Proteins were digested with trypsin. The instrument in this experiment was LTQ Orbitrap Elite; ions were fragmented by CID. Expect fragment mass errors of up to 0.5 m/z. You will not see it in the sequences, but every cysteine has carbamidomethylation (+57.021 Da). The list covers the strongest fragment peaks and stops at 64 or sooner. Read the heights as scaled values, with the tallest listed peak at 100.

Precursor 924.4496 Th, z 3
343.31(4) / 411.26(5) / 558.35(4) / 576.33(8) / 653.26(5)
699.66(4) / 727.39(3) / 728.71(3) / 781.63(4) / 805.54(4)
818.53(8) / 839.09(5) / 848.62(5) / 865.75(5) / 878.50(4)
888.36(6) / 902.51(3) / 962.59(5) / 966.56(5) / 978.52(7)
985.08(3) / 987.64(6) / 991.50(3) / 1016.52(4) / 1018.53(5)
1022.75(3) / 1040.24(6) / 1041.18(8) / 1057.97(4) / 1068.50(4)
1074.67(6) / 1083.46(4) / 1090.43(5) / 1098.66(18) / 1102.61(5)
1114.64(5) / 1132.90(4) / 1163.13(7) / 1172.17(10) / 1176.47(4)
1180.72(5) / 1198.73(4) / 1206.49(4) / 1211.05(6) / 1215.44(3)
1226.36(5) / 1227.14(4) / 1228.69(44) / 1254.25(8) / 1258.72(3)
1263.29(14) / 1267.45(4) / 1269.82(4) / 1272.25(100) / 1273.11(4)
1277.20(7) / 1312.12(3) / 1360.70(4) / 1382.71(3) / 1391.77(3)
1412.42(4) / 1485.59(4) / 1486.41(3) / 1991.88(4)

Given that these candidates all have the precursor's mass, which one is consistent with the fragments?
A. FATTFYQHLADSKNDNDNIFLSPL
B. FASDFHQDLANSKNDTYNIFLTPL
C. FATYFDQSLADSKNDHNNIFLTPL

Answer A: FATTFYQHLADSKNDNDNIFLSPL.

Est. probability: 0.99
Peak labels:
- 576.33: y5
- 888.36: y16^2+
- 1102.61: y19^2+ +YQH
- 818.53: y21^3+ +TF
- 1277.20: y22^2+ +T
- 1180.72: b10
- 1382.71: b12 +DS
- 985.08: b17^2+
- 1098.66: b19^2+ +NI
- 1172.17: b20^2+ +F
- 1228.69: b21^2+ +L
- 1272.25: b22^2+ +S
- 411.26: y4-H2O
- 558.35: y5-H2O
- 978.52: b8-H2O
- 1263.29: b22-H2O^2+